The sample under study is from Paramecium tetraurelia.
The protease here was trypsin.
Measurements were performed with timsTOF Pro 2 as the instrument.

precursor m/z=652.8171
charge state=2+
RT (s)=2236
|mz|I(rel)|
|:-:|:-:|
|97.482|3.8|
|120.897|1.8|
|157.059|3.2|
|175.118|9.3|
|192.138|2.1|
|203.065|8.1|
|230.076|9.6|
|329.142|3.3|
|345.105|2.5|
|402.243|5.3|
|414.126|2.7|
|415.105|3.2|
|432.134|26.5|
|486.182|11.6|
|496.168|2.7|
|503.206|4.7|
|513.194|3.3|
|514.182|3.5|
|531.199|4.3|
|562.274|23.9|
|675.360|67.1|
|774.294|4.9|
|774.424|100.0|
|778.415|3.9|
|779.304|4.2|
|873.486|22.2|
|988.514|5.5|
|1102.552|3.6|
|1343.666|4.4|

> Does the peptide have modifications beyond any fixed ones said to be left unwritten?
Yes. The peptide carries the following: carbamidomethylation on C8.

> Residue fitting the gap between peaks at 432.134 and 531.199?
Taking the difference yields 99.065, in agreement with valine (V), residue mass 99.068.

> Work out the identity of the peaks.
175.118 [y(1)] | 203.065 [b(2)] | 230.076 [int DN] | 329.142 [int NDV] | 402.243 [y(4)] | 414.126 [b(4)-H2O] | 415.105 [b(4)-NH3] | 432.134 [b(4)] | 503.206 [a(5)] | 513.194 [b(5)-H2O] | 514.182 [b(5)-NH3] | 531.199 [b(5)] | 562.274 [y(5)] | 675.360 [y(6)] | 774.424 [y(7)] | 873.486 [y(8)] | 988.514 [y(9)] | 1102.552 [y(10)]

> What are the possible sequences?
SDNDVVIC(+57.02)GAVR (99%)

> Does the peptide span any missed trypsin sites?
No, none.

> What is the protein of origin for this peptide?
acetyl-CoA C-acyltransferase (GSPATT00023190001, A0E400), residues 21 to 32; number of other genes with the same peptide: 2.

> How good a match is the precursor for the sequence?
Theoretical m/z = 652.8168, thus error = +0.5 ppm.